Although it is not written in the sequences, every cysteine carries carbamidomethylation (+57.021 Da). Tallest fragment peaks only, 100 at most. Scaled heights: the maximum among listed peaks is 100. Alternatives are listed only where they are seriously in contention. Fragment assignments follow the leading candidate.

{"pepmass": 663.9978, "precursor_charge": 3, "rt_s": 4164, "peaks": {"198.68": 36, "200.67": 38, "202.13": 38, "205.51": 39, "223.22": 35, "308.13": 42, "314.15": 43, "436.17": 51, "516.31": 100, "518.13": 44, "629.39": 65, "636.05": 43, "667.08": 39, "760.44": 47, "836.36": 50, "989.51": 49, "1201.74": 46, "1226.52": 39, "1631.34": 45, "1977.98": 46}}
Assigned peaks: 516.31 = y4, 629.39 = y5, 760.44 = y6, 989.51 = y8
Proposed peptide: LSAEVADSDLDNMLEVLR, 60%
Precursor neutral mass: 1988.972 Da

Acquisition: Cleavage enzyme: trypsin. Fragmentation was carried out by HCD, with Orbitrap Fusion Lumos as the instrument.